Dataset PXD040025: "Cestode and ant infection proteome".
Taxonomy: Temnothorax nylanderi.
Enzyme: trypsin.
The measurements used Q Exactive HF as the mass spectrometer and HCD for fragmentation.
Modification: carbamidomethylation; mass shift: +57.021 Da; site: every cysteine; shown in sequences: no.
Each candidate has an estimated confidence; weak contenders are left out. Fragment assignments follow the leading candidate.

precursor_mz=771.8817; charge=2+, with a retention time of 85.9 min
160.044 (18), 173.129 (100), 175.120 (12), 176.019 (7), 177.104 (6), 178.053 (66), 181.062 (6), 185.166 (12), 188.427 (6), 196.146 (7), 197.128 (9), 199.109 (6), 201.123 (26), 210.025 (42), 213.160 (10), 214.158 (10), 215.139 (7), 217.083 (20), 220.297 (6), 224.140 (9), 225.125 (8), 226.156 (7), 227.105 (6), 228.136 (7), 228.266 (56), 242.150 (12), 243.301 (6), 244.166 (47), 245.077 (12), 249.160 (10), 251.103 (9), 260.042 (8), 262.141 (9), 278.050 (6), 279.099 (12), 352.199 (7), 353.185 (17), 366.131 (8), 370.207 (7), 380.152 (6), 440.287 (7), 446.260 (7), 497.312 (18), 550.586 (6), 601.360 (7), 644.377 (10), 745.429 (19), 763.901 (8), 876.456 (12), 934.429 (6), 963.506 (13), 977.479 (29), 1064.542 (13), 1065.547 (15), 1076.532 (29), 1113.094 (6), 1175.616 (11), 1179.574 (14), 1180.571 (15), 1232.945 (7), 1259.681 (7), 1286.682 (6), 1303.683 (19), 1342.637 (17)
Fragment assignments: 244.166 y2, 440.287 y4, 497.312 y5, 644.377 y6, 745.429 y7, 876.456 y8, 963.506 y9, 1064.542 y10, 1179.574 y11, 1342.637 y12, 201.123 b2, 226.156 y2-18, 173.129 a2, 1065.547 y10 isotope, 1180.571 y11 isotope
Top hit: SIYDTSMTFGPVPK 0.99
Modifications: none
Elemental formula: C70H107N15O22S
Calculated mass: 1541.7436 Da
Mass error: +3.4 ppm
Explained intensity: 35%
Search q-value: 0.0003
Observed mass: 1541.749 Da
Stretches of unproven order: S1-I2, P11-V12, P13-K14